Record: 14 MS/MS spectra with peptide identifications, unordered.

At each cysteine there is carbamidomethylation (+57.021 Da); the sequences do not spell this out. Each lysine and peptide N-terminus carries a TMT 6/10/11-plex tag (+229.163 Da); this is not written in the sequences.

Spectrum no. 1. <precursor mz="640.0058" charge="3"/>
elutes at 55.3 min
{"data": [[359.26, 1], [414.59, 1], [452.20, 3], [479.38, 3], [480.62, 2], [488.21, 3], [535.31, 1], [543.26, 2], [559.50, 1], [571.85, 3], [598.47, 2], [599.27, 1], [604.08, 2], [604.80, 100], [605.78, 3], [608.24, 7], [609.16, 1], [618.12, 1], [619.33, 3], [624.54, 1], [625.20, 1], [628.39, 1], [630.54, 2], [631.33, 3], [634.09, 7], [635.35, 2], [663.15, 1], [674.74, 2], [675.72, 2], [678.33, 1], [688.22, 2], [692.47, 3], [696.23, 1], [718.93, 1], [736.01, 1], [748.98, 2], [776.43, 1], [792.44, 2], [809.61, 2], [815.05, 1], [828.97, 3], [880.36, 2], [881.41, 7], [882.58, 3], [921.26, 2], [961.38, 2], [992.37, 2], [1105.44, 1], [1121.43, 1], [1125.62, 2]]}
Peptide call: AIEREEGQLQLCSR (confidence 90%)
Calculated mass: 1916.9941 Da
Ion assignments: b6(2+) at 479.38; b8(2+) at 571.85; b9-18(2+) at 619.33; precursor-18(3+) at 634.09; y11(2+) at 688.22; b10(2+) at 692.47; b12(2+) at 828.97; y8 at 961.38

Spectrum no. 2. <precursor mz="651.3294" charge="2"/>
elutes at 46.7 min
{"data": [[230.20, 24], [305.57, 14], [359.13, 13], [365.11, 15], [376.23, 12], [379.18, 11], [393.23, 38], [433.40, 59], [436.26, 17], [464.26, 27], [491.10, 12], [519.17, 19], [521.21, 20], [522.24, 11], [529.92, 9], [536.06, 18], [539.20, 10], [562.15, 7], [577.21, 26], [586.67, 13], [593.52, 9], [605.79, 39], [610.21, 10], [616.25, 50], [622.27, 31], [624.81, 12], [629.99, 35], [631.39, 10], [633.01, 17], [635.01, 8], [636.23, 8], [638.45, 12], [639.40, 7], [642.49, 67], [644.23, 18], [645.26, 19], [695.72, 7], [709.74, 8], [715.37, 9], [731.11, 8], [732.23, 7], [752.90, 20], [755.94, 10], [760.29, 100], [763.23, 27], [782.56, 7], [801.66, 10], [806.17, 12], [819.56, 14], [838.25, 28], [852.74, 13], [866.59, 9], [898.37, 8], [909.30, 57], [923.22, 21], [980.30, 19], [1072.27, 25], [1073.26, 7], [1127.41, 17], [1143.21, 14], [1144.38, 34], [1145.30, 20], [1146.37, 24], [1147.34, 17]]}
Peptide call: YAGEICGFR (confidence 99%)
Calculated mass: 1300.6437 Da
Ion assignments: a1 at 365.11; y3 at 379.18; b1 at 393.23; a2 at 436.26; b2 at 464.26; b3 at 521.21; y4 at 539.20; precursor-18(2+) at 642.49; b5 at 763.23; y7 at 838.25; y8 at 909.30; b6 at 923.22; b7 at 980.30; b8 at 1127.41

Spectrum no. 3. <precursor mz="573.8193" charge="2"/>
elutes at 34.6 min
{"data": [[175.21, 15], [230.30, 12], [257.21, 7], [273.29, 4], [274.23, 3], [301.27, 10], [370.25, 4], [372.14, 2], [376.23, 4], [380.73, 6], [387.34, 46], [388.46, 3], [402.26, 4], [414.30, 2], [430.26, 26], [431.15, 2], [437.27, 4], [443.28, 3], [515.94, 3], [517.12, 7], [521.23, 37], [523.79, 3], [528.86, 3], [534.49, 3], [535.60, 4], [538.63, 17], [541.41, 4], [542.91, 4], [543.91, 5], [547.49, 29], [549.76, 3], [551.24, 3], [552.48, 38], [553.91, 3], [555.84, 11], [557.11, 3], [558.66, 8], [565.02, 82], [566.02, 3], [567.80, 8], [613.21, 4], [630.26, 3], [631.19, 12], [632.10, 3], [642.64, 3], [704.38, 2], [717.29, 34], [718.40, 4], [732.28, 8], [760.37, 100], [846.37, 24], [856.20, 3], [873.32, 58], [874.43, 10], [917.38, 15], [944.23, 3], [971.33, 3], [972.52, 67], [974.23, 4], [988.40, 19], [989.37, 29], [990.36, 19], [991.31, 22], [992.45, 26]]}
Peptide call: AESNELVR (confidence 99%)
Calculated mass: 1145.6243 Da
Ion assignments: y1 at 175.21; y2-17 at 257.21; a1 at 273.29; b1 at 301.27; y3-17 at 370.25; y3 at 387.34; y3 13C at 388.46; a2 at 402.26; b2 at 430.26; b2 13C at 431.15; precursor-18(2+) at 565.02; y5 at 630.26; b4 at 631.19; b4 13C at 632.10; y6 at 717.29; y6 13C at 718.40; b5 at 760.37; y7 at 846.37; b6 at 873.32; b6 13C at 874.43; b7 at 972.52

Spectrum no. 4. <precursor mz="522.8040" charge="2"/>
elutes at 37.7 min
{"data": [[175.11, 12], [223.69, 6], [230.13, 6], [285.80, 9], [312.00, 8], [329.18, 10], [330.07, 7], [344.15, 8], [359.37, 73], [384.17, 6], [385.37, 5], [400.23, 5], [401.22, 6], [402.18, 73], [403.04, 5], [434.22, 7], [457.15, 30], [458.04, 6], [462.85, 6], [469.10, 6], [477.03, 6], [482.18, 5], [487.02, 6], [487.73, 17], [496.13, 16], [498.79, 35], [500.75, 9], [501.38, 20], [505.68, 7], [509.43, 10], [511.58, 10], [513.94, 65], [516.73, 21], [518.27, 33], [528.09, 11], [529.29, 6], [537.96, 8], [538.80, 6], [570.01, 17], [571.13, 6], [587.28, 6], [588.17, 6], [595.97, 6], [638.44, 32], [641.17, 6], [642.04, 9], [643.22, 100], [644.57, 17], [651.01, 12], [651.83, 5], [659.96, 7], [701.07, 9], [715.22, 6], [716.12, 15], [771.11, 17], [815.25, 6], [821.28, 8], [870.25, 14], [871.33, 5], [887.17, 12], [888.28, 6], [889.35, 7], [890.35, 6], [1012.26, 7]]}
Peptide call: NIADQVR (confidence 95%)
Calculated mass: 1043.5926 Da
Ion assignments: y1 at 175.11; b1 at 344.15; y3-18 at 384.17; y3 at 402.18; y3 13C at 403.04; b2 at 457.15; b2 13C at 458.04; precursor-18(2+) at 513.94; b3 at 528.09; b4 at 643.22; y6 at 701.07; b5 at 771.11; b6 at 870.25; b6 13C at 871.33

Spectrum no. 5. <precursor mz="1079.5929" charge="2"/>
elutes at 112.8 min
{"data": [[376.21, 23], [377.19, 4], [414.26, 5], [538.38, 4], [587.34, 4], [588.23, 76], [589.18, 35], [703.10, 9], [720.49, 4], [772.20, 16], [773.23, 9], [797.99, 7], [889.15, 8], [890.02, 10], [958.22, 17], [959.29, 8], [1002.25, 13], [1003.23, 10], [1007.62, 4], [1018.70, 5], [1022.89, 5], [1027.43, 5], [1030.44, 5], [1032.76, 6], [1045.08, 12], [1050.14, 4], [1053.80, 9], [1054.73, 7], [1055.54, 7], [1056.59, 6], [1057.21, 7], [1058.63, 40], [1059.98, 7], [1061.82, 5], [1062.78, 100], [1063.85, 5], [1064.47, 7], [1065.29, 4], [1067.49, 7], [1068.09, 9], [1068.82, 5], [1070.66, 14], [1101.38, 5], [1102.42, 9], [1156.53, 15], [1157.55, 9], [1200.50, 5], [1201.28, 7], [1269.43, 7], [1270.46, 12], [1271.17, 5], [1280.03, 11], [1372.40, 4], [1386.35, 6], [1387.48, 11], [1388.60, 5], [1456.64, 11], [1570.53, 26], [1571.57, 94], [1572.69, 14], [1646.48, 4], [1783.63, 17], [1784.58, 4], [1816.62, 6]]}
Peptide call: IAVGSDADVVIWDPDK (confidence 99%)
Calculated mass: 2157.1723 Da
Ion assignments: y1 at 376.21; y1 13C at 377.19; b2 at 414.26; y3 at 588.23; y3 13C at 589.18; y4 at 703.10; b6 at 772.20; b6 13C at 773.23; y5 at 889.15; b8 at 958.22; b8 13C at 959.29; y6 at 1002.25; y6 13C at 1003.23; b9 at 1057.21; precursor-18(2+) at 1070.66; y7 at 1101.38; b10 at 1156.53; b10 13C at 1157.55; y8 at 1200.50; b11 at 1269.43; y10 at 1386.35; b13 at 1570.53; y12-17 at 1571.57; y12-17 13C at 1572.69

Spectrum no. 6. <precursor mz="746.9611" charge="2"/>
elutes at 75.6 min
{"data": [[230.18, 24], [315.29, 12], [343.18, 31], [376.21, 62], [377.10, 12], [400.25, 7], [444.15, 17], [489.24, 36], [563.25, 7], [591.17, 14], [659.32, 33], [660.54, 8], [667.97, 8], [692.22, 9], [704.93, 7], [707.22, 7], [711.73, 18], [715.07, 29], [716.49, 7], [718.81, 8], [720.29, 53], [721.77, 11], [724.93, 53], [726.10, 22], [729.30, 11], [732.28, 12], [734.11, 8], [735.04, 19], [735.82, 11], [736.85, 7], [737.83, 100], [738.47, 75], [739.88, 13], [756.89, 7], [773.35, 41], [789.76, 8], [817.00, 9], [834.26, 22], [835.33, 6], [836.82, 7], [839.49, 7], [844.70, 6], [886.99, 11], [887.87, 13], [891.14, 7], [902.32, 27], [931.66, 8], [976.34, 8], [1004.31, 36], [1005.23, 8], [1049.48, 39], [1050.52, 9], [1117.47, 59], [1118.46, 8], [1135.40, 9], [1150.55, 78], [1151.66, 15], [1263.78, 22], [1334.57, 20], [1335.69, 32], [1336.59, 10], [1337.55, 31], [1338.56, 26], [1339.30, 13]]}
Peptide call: LTFENGLLK (confidence 99%)
Calculated mass: 1491.9067 Da
Ion assignments: b1 at 343.18; y1 at 376.21; y1 13C at 377.10; b2 at 444.15; y2 at 489.24; a3 at 563.25; b3 at 591.17; y4 at 659.32; b4 at 720.29; precursor-18(2+) at 737.83; y5 at 773.35; b5 at 834.26; b5 13C at 835.33; y6 at 902.32; b7 at 1004.31; b7 13C at 1005.23; y7 at 1049.48; y7 13C at 1050.52; b8 at 1117.47; b8 13C at 1118.46; y8 at 1150.55; y8 13C at 1151.66

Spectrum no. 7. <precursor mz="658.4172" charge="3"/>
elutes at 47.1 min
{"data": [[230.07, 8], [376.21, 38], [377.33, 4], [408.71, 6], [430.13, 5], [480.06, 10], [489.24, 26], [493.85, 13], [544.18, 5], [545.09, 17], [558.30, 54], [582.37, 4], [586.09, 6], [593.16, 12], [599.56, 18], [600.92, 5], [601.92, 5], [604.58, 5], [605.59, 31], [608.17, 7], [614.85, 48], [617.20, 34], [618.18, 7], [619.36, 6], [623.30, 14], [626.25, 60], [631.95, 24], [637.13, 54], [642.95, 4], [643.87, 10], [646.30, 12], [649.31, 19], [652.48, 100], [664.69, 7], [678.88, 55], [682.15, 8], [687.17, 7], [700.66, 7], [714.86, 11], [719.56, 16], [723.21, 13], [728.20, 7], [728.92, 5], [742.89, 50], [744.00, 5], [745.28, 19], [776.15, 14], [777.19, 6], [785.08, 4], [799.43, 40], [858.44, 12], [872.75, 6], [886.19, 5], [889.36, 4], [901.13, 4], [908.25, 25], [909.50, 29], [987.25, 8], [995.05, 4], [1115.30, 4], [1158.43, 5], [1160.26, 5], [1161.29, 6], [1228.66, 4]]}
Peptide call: KTQGLELQQIK (confidence 99%)
Calculated mass: 1972.2289 Da
Ion assignments: y1 at 376.21; y1 13C at 377.33; b3(2+) at 408.71; y2 at 489.24; b5(2+) at 493.85; b6(2+) at 558.30; b7(2+) at 614.85; y3 at 617.20; y3 13C at 618.18; y9(2+) at 643.87; precursor-18(3+) at 652.48; b8(2+) at 678.88; b9(2+) at 742.89; y4 at 745.28; b10(2+) at 799.43; y5 at 858.44; b7 at 1228.66

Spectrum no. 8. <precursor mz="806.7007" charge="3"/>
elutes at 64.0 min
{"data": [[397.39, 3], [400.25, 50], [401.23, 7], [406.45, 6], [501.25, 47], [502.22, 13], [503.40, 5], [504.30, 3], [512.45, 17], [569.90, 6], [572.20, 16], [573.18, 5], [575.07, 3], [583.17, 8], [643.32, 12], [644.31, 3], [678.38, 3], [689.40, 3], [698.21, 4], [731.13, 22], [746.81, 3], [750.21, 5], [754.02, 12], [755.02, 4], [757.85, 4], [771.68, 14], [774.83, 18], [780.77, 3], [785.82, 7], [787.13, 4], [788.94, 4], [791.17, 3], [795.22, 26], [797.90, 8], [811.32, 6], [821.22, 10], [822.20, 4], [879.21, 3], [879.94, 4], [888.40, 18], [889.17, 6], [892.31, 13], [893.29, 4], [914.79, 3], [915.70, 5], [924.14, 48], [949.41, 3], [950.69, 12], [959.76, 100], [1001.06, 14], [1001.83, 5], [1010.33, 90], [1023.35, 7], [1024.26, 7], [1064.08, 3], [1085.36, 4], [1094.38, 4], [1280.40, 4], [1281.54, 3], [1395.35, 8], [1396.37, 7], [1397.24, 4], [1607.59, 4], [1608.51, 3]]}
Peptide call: SCCLAAGDTDDPDPAAATPAGR (confidence 99%)
Calculated mass: 2417.0790 Da
Ion assignments: y4 at 400.25; y4 13C at 401.23; y5 at 501.25; y5 13C at 502.22; y11(2+) at 512.45; y12(2+) at 569.90; y6 at 572.20; y6 13C at 573.18; b9(2+) at 583.17; y7 at 643.32; y7 13C at 644.31; b11(2+) at 698.21; b12(2+) at 746.81; b4 at 750.21; b13-18(2+) at 795.22; y9 at 811.32; b5 at 821.22; b5 13C at 822.20; b15(2+) at 888.40; b6 at 892.31; b6 13C at 893.29; b16-18(2+) at 914.79; b16(2+) at 924.14; b7 at 949.41; b17(2+) at 959.76; b18-18(2+) at 1001.06; b18(2+) at 1010.33; y11 at 1023.35; b10 at 1280.40; b10 13C at 1281.54; b11 at 1395.35; b11 13C at 1396.37; b13 at 1607.59; b13 13C at 1608.51

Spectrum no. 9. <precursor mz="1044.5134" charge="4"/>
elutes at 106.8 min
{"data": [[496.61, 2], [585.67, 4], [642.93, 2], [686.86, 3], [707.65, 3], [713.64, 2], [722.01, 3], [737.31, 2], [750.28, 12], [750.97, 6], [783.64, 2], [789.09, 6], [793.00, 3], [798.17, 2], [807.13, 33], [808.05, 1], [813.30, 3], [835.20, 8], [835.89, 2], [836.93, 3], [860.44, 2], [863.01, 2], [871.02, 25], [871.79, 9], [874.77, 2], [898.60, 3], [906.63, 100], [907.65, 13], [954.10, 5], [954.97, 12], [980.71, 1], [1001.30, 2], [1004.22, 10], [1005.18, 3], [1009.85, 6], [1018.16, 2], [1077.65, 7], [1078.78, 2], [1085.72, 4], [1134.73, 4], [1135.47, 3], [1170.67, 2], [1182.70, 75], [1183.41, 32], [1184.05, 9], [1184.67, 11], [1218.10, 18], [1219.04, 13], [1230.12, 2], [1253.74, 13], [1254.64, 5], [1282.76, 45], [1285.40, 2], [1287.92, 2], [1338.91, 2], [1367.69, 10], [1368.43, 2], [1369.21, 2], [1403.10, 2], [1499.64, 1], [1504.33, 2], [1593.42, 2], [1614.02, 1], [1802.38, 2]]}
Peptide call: ARDETAALLNSAGLGAAPLFVPPADCSSSDRCEELER (confidence 99%)
Calculated mass: 4174.0262 Da
Ion assignments: b10(2+) at 642.93; b12(2+) at 722.01; b13(2+) at 750.28; b14(2+) at 807.13; y6 at 835.20; b16(2+) at 871.02; b17(2+) at 906.63; b18(2+) at 954.97; y17(2+) at 1004.22; y18(2+) at 1077.65; b21(2+) at 1134.73; b9 at 1170.67; y20(2+) at 1182.70; b22(2+) at 1183.41; y21(2+) at 1218.10; y22(2+) at 1253.74; y11 at 1367.69

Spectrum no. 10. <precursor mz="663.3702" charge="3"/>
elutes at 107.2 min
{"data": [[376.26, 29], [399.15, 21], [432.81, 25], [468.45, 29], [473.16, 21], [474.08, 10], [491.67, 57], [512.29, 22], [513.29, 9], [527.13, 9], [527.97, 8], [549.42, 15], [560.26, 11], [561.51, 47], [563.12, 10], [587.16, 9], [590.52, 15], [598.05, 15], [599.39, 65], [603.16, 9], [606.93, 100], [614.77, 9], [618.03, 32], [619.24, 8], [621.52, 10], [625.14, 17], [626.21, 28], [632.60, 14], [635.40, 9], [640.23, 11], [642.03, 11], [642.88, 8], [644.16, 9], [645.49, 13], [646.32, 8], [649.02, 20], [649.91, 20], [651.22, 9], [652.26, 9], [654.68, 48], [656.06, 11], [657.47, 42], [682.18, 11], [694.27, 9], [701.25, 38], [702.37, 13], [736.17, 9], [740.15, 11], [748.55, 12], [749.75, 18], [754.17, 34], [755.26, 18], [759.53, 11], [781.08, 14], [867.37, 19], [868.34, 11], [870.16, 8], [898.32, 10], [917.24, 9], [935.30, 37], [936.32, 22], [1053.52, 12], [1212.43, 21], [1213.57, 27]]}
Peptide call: APGFVYAWLELISHR (confidence 99%)
Calculated mass: 1987.0883 Da
Ion assignments: y3 at 399.15; b7(2+) at 468.45; y4 at 512.29; y4 13C at 513.29; y8(2+) at 527.13; b8(2+) at 561.51; b9(2+) at 618.03; y5 at 625.14; y10(2+) at 644.16; precursor-18(3+) at 657.47; b10(2+) at 682.18; b5 at 701.25; b5 13C at 702.37; y6 at 754.17; y6 13C at 755.26; y7 at 867.37; y7 13C at 868.34; b7 at 935.30; b7 13C at 936.32; y8 at 1053.52

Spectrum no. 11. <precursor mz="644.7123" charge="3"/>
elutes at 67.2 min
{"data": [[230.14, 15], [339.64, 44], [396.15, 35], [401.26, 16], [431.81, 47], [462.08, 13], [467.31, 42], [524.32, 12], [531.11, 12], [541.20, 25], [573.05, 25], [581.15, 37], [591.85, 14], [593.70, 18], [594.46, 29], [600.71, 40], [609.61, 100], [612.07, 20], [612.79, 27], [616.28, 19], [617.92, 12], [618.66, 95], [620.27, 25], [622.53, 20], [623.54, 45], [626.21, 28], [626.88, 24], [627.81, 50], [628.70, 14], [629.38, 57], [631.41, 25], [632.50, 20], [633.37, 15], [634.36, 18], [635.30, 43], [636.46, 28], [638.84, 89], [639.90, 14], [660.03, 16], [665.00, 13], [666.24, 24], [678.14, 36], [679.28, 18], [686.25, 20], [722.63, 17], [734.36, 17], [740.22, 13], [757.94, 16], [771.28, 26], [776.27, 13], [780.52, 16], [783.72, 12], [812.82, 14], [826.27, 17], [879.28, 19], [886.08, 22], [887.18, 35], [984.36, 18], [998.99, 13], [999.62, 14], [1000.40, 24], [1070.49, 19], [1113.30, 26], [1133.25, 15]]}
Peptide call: TPLHLAANNGILDVVR (confidence 99%)
Calculated mass: 1931.1155 Da
Ion assignments: b4(2+) at 339.64; b5(2+) at 396.15; b6(2+) at 431.81; b7(2+) at 467.31; b8(2+) at 524.32; b3 at 541.20; b9(2+) at 581.15; b10-18(2+) at 600.71; b10(2+) at 609.61; y12(2+) at 627.81; precursor-18(3+) at 638.84; b11(2+) at 666.24; b4 at 678.14; b4 13C at 679.28; y7 at 771.28; b13(2+) at 780.52; b15(2+) at 879.28; y10 at 1070.49

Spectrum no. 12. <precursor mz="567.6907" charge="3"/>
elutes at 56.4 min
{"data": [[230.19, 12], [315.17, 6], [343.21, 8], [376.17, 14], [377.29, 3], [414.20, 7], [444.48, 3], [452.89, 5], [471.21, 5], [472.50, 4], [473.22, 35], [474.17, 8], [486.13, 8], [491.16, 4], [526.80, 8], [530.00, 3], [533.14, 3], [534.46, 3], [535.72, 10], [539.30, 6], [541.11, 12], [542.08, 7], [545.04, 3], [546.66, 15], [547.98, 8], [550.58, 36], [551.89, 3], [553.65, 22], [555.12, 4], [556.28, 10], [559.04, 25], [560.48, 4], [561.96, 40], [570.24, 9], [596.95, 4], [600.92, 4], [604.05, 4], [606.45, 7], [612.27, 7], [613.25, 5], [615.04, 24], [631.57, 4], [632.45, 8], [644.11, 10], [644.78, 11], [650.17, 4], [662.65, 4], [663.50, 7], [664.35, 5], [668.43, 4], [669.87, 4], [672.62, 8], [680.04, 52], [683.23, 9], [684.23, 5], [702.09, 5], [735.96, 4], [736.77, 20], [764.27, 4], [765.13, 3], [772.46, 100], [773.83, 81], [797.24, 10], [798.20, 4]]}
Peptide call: LAGVINFQRPK (confidence 99%)
Calculated mass: 1700.0503 Da
Ion assignments: b1 at 343.21; y1 at 376.17; y1 13C at 377.29; b2 at 414.20; b3 at 471.21; y2 at 473.22; y2 13C at 474.17; precursor-18(3+) at 561.96; b4 at 570.24; y3-17 at 612.27; b9(2+) at 615.04; y9(2+) at 644.78; y10(2+) at 680.04; b5 at 683.23; b5 13C at 684.23

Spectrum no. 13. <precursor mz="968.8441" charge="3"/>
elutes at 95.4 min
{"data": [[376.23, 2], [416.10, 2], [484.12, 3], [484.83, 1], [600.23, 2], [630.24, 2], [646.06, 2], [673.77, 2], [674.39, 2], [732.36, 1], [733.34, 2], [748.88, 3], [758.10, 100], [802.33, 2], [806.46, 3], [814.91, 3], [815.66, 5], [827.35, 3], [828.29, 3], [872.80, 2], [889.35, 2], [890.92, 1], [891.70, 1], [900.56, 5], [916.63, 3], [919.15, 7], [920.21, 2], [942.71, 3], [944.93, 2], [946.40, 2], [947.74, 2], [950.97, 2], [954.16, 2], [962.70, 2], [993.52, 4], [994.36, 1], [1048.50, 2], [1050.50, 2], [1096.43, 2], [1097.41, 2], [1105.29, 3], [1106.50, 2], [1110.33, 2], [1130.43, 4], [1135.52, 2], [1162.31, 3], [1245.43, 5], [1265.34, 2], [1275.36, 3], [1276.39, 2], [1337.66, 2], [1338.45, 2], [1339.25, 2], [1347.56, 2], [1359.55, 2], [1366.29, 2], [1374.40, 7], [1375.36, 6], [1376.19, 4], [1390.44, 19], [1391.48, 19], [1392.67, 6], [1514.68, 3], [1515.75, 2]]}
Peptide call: WTECLWGIDPASYESFKK (confidence 99%)
Calculated mass: 2903.5136 Da
Ion assignments: y4(2+) at 484.12; b3 at 646.06; y7(2+) at 673.77; y9(2+) at 758.10; y12(2+) at 900.56; b5 at 919.15; b5 13C at 920.21; y13(2+) at 993.52; b6 at 1105.29; y15(2+) at 1130.43; b7 at 1162.31; y17(2+) at 1245.43; b8 at 1275.36; b8 13C at 1276.39; b9 at 1390.44; b9 13C at 1391.48; y9 at 1514.68; y9 13C at 1515.75

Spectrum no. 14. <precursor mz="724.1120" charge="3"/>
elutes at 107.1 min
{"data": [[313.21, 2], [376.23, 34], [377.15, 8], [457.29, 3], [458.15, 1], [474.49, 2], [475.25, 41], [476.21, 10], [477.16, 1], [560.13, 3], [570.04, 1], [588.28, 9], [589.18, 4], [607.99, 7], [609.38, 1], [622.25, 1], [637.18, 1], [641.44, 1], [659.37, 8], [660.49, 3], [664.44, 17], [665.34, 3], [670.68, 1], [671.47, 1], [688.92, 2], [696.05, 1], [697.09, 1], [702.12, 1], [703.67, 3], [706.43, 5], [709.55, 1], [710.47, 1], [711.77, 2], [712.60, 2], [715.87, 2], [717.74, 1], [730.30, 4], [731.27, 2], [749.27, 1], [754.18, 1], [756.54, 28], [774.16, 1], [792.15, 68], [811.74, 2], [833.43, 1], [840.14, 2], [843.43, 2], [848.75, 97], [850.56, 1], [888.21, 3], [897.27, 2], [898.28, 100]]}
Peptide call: LQESLGQSAAIIAALVK (confidence 90%)
Calculated mass: 2169.3138 Da
Ion assignments: y1 at 376.23; y1 13C at 377.15; y2-18 at 457.29; y2 at 475.25; y2 13C at 476.21; y3 at 588.28; y3 13C at 589.18; b10(2+) at 607.99; y4 at 659.37; y4 13C at 660.49; b11(2+) at 664.44; y5 at 730.30; y5 13C at 731.27; b13(2+) at 756.54; b14(2+) at 792.15; b15(2+) at 848.75; b16(2+) at 898.28

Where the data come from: This sample is of Mus musculus origin. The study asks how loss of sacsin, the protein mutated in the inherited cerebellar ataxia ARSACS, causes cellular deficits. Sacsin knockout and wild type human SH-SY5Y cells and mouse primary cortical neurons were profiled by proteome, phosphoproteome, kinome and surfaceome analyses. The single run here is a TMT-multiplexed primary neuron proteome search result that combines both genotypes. Digestion of the proteins employed trypsin. For these spectra the fragmentation method was CID. MS2 resolution: low (0.5 m/z tolerance).